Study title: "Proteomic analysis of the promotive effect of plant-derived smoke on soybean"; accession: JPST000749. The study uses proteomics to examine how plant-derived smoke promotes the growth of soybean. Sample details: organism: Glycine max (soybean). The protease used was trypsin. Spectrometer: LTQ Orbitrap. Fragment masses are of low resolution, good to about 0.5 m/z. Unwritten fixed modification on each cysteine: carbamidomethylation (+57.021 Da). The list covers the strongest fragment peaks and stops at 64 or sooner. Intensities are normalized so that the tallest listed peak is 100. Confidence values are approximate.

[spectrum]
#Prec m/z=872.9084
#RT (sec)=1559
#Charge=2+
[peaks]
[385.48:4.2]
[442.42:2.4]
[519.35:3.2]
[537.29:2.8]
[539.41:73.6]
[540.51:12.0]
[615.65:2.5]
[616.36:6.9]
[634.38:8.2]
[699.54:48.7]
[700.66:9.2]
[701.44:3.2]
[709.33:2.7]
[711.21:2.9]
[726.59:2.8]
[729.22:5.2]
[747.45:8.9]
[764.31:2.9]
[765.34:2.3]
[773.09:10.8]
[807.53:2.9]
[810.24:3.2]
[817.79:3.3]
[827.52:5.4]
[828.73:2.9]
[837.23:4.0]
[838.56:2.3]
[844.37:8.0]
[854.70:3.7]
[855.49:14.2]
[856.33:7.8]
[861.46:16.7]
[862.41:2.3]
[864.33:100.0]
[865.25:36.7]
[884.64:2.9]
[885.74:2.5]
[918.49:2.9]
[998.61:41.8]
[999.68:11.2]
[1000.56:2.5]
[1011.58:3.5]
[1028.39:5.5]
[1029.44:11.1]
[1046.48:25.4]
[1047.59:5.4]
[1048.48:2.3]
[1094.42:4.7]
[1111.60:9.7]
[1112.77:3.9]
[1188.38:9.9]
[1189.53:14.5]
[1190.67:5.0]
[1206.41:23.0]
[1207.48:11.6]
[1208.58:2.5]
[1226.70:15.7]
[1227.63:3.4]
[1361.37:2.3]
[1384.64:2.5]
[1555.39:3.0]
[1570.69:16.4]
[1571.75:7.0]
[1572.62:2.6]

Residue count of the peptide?
A total of 16 residues.

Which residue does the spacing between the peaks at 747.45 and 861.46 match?
Gap of 114.01 observed, consistent with residue mass 114.04 for asparagine (N).

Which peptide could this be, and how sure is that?
ISCSADINGQCPGPLR
Conf.: 0.99

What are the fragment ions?
y3	385.48
y4	442.42
y5	539.41
y6	699.54
y7	827.52
y8	884.64
y9	998.61
y10	1111.60
y11	1226.70
y13	1384.64
y14²⁺	773.09
b5	519.35
b6	634.38
b7	747.45
b8	861.46
b9	918.49
b10	1046.48
b11	1206.41
b15	1570.69
b6-H2O	616.36
b8-NH3	844.37
b10-H2O	1028.39
b10-NH3	1029.44
b11-H2O	1188.38
b11-NH3	1189.53
parent-H2O²⁺	864.33
y5 M+1	540.51
y6 M+1	700.66
b8 M+1	862.41
y9 M+1	999.68
b10 M+1	1047.59
y10 M+1	1112.77
b11-NH3 M+1	1190.67
b11 M+1	1207.48
y11 M+1	1227.63
b15 M+1	1571.75

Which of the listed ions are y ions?
y3, y4, y5, y6, y7, y8, y9, y10, y11, y13 and y14.

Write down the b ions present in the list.
b5, b6, b7, b8, b9, b10, b11 and b15.

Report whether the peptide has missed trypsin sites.
No missed cleavages.